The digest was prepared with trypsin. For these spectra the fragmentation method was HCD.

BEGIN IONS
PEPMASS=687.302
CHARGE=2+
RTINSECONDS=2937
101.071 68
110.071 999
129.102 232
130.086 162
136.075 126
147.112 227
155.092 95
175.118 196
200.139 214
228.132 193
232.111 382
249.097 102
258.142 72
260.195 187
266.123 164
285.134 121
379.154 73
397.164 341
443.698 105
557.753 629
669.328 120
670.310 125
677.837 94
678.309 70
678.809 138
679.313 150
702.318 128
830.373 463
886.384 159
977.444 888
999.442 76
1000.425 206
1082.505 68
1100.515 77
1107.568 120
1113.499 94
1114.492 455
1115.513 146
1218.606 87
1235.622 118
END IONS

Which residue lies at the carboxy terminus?
Arginine (R).

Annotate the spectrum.
- y1+, 175.118
- y5+, 702.318
- y6+, 830.373
- y7+, 977.444
- y8+, 1114.492
- y8++, 557.753
- b3+, 397.164
- b3-H2O+, 379.154
- a2+, 232.111
- HF internal, 285.134
- Q immonium, 101.071
- H immonium, 110.071
- Y immonium, 136.075

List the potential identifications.
#1 C[Carbamidomethyl]VHFQNSYYR - 0.90

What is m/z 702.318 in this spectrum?
mz=702.318; ion=y5+; description=the last 5 residues (NSYYR), charge 1+

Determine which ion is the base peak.
The ion H immonium accounts for m/z 110.071: the immonium ion of histidine.